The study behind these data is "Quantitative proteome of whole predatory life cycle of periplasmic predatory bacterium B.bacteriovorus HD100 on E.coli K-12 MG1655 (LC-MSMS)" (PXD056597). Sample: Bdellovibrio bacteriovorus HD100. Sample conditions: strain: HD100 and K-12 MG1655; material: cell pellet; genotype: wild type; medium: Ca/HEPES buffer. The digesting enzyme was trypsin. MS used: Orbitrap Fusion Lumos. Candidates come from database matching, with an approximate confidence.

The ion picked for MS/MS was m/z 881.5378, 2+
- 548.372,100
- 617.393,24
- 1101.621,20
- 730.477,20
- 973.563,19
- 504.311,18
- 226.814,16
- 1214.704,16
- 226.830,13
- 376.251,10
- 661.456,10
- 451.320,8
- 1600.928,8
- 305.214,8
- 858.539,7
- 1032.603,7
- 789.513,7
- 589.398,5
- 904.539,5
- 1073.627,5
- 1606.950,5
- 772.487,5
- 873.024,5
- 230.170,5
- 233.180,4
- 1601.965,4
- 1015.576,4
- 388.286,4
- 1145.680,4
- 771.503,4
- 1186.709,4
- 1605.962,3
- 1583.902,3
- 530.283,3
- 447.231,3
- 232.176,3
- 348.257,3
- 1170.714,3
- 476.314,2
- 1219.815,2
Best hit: (+304.21)-AQLIQDQLPK(+304.21)
Confidence in the match: confident
PTMs: a TMTpro tag on the N-terminus and a TMTpro tag on K10
Molecular formula: C67[13C]14H138N16[15N]4O22
Calculated mass: 1761.0646 Da
Matched intensity: 80%
Backbone bonds with an ion: 9 of 9
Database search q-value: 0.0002
Species: Bdellovibrio bacteriovorus
Observed mass: 1761.061 Da
Residues the ladder does not order: none
Peaks accounted for:
- 548.372,100 = y2
- 617.393,24 = b3
- 1101.621,20 = b7
- 730.477,20 = b4
- 973.563,19 = b6
- 504.311,18 = b2
- 226.814,16 = unassigned
- 1214.704,16 = b8
- 226.830,13 = unassigned
- 376.251,10 = b1
- 661.456,10 = y3
- 451.320,8 = y1
- 1600.928,8 = unassigned
- 305.214,8 = whole tag
- 858.539,7 = b5
- 1032.603,7 = y6
- 789.513,7 = y4
- 589.398,5 = a3
- 904.539,5 = y5
- 1073.627,5 = a7
- 1606.950,5 = unassigned
- 772.487,5 = y4-NH3
- 873.024,5 = parent-NH3++
- 230.170,5 = unassigned
- 233.180,4 = unassigned
- 1601.965,4 = unassigned
- 1015.576,4 = y6-NH3
- 388.286,4 = unassigned
- 1145.680,4 = y7
- 771.503,4 = y4-H2O
- 1186.709,4 = a8
- 1605.962,3 = unassigned
- 1583.902,3 = unassigned
- 530.283,3 = unassigned
- 447.231,3 = unassigned
- 232.176,3 = unassigned
- 348.257,3 = a1
- 1170.714,3 = unassigned
- 476.314,2 = a2
- 1219.815,2 = unassigned